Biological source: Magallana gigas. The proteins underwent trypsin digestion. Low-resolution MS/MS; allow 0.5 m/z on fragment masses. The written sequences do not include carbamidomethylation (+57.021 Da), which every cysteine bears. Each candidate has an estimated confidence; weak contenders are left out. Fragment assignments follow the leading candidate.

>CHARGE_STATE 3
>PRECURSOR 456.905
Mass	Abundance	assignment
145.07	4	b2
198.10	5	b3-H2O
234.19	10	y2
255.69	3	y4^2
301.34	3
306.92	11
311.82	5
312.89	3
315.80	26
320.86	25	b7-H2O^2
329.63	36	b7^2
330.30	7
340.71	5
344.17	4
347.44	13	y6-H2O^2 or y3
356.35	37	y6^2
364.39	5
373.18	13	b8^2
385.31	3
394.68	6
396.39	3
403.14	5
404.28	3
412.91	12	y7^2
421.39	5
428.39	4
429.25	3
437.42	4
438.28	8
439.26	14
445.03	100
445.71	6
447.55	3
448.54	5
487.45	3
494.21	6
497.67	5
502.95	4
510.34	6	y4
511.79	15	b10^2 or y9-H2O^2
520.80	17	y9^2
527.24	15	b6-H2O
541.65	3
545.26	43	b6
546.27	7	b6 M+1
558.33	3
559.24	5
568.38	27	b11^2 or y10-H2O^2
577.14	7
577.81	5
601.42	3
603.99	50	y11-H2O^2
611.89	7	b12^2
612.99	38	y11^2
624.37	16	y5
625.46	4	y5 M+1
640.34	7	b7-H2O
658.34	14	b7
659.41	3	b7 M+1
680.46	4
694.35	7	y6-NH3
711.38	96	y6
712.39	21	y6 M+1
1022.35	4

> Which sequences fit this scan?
{"GSALDTLSNYLSK": "firm"}

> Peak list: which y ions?
y2, y4, y5, y6, y7, y9 and y11.

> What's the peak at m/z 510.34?
What appears at m/z 510.34 is y4, namely the last 4 residues (YLSK), charge 1+.

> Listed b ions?
b2, b6, b7, b8 and b12.